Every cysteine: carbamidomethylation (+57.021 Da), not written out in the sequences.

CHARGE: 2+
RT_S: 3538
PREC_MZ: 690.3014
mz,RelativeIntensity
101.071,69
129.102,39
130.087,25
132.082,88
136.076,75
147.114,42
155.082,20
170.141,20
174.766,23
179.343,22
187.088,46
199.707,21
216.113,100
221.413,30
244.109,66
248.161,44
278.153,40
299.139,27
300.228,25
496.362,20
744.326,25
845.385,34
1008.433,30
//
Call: GWQYTSSEYMK (prob. 0.99)
Precursor mass error: +1.4 ppm; Matched intensity: 59%; Bonds covered: 6 of 10; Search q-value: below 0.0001; Protein match: 1,4-beta-N-acetylmuramidase, putative (lytC, A0A0H2ZNC0); Location: 468-478; Residues whose order the peaks leave open: G1-W2, S6-Y9
Marked peaks: {"immonium Q": 101.07, "y1-H2O": 129.10, "y1-NH3": 130.09, "immonium Y": 136.08, "y1": 147.11, "a2": 216.11, "b2": 244.11, "y2": 278.15, "y6": 744.33, "y7": 845.39, "y8": 1008.43}

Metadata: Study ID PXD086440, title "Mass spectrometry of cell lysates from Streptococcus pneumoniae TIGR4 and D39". Species in the dataset: Streptococcus pneumoniae TIGR4 and Streptococcus pneumoniae D39. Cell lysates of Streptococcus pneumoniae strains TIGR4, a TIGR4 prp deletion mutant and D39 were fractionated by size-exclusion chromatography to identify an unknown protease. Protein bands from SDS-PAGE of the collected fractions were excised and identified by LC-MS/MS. Experimental condition: strain: TIGR4; genotype: wild type; material: cell lysate; extract: size-exclusion fractions 4-5, >10 kDa, SDS-PAGE band. Protease used: trypsin. The instrument used was Q Exactive HF.